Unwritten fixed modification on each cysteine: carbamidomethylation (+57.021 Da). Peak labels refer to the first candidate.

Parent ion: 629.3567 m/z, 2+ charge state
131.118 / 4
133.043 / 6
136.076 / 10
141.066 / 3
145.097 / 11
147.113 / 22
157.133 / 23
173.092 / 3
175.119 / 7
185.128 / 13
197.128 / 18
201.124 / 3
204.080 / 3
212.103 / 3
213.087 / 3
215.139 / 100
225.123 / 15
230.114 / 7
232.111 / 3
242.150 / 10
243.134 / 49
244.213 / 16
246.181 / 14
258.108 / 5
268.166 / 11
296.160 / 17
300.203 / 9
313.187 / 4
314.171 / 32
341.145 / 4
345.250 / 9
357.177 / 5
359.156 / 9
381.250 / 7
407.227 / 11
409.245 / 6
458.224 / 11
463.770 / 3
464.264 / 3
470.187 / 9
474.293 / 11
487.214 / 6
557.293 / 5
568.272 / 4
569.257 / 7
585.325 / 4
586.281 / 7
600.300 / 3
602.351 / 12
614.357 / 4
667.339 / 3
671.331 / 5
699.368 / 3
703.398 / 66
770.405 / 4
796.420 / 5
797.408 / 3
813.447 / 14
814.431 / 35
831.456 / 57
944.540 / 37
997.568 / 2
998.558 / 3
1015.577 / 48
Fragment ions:
ion	m/z
y1 +K	147.113
y2 +V	246.181
y3 +V	345.250
y4 +E	474.293
y5 +Q	602.351
y6 +T	703.398
y7 +Q	831.456
y8 +L	944.540
y9 +A	1015.577
b2 +EL	243.134
b3 +A	314.171
y5-NH3	585.325
y7-H2O	813.447
y7-NH3	814.431
y7-H2O(2+)	407.227
y8-H2O(2+)	463.770
y8-NH3(2+)	464.264
y9-H2O	997.568
y9-NH3	998.558
b2-H2O	225.123
b3-H2O	296.160
b4-H2O	409.245
a2	215.139
internal LA-CO	157.133
internal LA	185.128
internal QT-H2O	212.103
internal QT	230.114
internal LQ	242.150
internal QE	258.108
internal ALQ	313.187
internal TQE-H2O	341.145
internal QEV	357.177
internal TQE	359.156
internal TQEV	458.224
internal QTQE	487.214
Peptide matches: {"ELALQTQEVVK": "99%"}
PTMs: none | Elemental formula: C55H96N14O19 | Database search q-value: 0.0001 | Protein: RNA helicase (EHI_093900, C4LYI1) | Protein positions: 97-107

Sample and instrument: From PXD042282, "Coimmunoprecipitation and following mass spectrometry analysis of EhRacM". The sample material stems from Entamoeba histolytica HM-1:IMSS. Conditions of this sample: strain: HM-1:IMSS; material: trophozoites; genotype: empty vector (pEhEx-HA mock); treatment: DSP crosslinking; medium: BIS medium; extract: anti-HA co-immunoprecipitation eluate. For digestion, trypsin was used. Measured on Orbitrap Fusion Lumos.